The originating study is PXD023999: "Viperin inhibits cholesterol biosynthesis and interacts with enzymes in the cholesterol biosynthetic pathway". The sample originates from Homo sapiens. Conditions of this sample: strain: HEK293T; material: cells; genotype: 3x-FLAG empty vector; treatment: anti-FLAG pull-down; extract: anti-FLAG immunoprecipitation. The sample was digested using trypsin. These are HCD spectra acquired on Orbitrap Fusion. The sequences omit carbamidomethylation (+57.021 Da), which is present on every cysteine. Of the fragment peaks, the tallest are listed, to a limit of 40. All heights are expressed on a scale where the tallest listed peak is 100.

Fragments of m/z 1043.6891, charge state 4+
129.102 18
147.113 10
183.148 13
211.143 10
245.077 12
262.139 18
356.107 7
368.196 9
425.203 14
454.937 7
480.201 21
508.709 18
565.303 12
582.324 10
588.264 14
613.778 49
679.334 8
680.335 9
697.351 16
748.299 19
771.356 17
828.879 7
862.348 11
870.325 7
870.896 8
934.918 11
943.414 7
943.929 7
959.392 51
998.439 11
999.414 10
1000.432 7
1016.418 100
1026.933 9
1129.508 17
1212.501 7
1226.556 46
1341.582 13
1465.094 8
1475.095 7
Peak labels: 147.113 [y1+], 262.139 [y2+], 425.203 [y3+], 588.264 [y4+], 748.299 [y5+], 862.348 [y6+], 959.392 [y7+], 480.201 [y7++], 1016.418 [y8+], 508.709 [y8++], 1129.508 [y9+], 1226.556 [y10+], 613.778 [y10++], 1341.582 [y11+], 582.324 [b5+], 697.351 [b6+], 998.439 [b9+], 771.356 [b15++], 828.879 [b16++], 943.414 [b18++], 1000.432 [b19++], 129.102 [y1-H2O+], 368.196 [b3-H2O+], 565.303 [b5-NH3+], 679.334 [b6-H2O+], 680.335 [b6-NH3+], 870.896 [b17-NH3++], 934.918 [b18-NH3++], 1465.094 [b28-NH3++], 183.148 [int PL-CO], 211.143 [int PL], 245.077 [int ED]
Candidate sequences: {"QEKPVN[+0.9840]GEDKGDSGVDTQNSEGNADEEDPLGPNCYYDK": 0.85}
Mods: deamidation on N6 | Elemental formula: C170H255N47O74S | Mass error: -2.0 ppm | Share of listed intensity explained: 91% | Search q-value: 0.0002 | Source protein: Protein LSM14 homolog A (LSM14A, Q8ND56) | Order not fixed by the main ion series: Q1-V5, G7-D9, K10-V15, T17-Q18, S20-E27